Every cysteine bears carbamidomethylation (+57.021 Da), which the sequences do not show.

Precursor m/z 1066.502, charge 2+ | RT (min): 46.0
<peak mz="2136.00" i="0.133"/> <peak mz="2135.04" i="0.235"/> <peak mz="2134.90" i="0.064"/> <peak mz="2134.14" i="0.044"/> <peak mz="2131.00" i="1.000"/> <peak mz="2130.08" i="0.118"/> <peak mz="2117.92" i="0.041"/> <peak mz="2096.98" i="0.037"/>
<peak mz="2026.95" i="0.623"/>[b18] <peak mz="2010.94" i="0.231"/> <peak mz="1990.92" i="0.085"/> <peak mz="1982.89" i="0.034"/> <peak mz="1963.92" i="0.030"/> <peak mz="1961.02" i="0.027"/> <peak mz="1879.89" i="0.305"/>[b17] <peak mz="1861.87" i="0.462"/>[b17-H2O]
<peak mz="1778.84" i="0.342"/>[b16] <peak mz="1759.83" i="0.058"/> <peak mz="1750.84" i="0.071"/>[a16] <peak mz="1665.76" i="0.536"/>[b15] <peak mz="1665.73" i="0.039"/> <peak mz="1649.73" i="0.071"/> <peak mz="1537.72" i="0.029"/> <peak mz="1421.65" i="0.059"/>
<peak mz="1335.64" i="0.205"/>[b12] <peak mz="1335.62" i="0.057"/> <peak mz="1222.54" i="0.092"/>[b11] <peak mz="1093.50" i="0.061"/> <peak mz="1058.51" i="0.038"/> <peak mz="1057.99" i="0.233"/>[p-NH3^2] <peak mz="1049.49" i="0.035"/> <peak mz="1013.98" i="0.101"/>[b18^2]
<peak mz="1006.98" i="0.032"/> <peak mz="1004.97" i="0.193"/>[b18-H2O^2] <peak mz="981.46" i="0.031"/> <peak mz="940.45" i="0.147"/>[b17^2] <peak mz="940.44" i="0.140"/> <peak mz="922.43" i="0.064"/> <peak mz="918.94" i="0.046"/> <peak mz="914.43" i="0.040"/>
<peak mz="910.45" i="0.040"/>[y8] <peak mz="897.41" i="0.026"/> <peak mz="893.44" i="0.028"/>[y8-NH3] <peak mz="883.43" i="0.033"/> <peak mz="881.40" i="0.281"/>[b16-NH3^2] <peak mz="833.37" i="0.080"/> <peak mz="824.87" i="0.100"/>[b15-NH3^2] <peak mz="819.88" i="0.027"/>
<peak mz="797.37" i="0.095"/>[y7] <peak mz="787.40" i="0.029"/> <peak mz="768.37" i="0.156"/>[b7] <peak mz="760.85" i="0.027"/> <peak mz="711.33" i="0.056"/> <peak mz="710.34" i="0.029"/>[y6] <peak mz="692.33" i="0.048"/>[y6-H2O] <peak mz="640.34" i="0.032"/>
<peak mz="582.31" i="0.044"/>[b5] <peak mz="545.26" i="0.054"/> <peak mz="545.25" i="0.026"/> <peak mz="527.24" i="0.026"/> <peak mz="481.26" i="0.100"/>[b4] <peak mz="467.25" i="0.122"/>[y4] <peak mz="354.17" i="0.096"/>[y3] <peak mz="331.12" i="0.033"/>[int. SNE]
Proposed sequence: HFPVTGENPNELSNEITFS
Est. probability: 99%
Modifications: none; Molecular formula: C94H138N24O33; Share of listed intensity explained: 58%; Bonds covered: 10 of 18; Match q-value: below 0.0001; Stretches of unproven order: H1-V4, G6-E7, N8-E11, N14-E15

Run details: Species: Chryseobacterium nematophagum. Conditions of this sample: material: culture supernatant (secreted proteins); time: overnight culture; extract: TCA precipitation. Peptides were generated by digestion with trypsin. MS used: timsTOF HT.